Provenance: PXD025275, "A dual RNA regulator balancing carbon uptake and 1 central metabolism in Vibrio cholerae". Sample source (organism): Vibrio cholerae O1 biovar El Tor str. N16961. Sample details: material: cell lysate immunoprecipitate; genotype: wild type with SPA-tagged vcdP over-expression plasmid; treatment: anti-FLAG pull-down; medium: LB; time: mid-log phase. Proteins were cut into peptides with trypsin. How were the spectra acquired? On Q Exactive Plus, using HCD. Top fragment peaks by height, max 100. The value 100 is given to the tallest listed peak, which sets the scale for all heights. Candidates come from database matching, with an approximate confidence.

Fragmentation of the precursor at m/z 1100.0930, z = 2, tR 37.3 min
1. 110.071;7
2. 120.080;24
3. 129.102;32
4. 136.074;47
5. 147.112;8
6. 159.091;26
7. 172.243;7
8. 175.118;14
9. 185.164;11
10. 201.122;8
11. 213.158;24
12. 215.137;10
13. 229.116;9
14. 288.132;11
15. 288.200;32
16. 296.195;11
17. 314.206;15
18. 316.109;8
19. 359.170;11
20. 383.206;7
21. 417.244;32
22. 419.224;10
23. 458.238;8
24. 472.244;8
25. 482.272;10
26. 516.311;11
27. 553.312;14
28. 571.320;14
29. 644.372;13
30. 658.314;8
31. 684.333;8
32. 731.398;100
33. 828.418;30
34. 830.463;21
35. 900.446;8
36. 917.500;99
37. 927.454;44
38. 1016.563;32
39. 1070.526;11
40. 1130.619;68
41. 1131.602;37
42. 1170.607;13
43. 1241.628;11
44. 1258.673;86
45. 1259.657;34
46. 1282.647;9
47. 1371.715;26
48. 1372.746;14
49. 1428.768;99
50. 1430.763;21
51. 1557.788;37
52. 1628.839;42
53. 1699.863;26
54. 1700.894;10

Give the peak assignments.
Imm-W = 159.091, y1 = 175.118, a2 = 185.164, int. VE-CO = 201.122, b2 = 213.158, int. IT = 215.137, int. VE = 229.116, int. TW = 288.132, y2 = 288.200, b3-H2O = 296.195, b3 = 314.206, int. TWA = 359.170, y3 = 417.244, b4-H2O = 482.272, y4 = 516.311, b5-H2O = 553.312, b5 = 571.320, y5 = 644.372, y6 = 731.398, b8 = 828.418, y7 = 830.463, y8 = 917.500, y9 = 1016.563, y10 = 1130.619, y11-NH3 = 1241.628, y11 = 1258.673, y13 = 1428.768, y15 = 1628.839

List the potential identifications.
- VITWAAEGLQNVSVSQVELR (confidence 99%)

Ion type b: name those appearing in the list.
b2, b3, b5 and b8.

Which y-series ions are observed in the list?
y1, y2, y3, y4, y5, y6, y7, y8, y9, y10, y11, y13 and y15.

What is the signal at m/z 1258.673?
m/z 1258.673 is assigned as y11, that is, the last 11 residues (QNVSVSQVELR), charge 1+.

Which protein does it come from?
Ribonucleoside-diphosphate reductase (VC_1256, Q9KSK0), residues 25 to 44.